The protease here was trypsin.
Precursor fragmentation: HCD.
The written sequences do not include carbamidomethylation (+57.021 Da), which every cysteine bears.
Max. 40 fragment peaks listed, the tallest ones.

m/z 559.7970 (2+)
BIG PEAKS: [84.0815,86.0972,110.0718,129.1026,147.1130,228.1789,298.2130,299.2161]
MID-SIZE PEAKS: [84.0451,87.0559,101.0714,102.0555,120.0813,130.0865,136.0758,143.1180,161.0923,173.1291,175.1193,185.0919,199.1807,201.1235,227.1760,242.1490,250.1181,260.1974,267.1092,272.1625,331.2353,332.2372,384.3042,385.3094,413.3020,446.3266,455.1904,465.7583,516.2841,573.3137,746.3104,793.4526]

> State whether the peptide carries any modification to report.
No, nothing to report.

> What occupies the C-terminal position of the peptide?
Lysine, symbol K.

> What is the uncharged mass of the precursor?
From (m/z − 1.00728) × 2 we get 1117.579 Da.

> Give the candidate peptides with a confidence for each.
{"TSHEYQLLK": "confident, 99%"}

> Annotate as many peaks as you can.
86.0972 -> imm(L/I), 147.1130 -> y1, 129.1026 -> y1-H2O, 110.0718 -> imm(H), 84.0815 -> imm(K-NH3), 260.1974 -> y2, 130.0865 -> y1-NH3, 465.7583 -> y7^2, 136.0758 -> imm(Y), 84.0451 -> imm(E-H2O), 101.0714 -> imm(Q), 102.0555 -> imm(E), 793.4526 -> y6, 746.3104 -> b6, 455.1904 -> b4, 161.0923 -> a2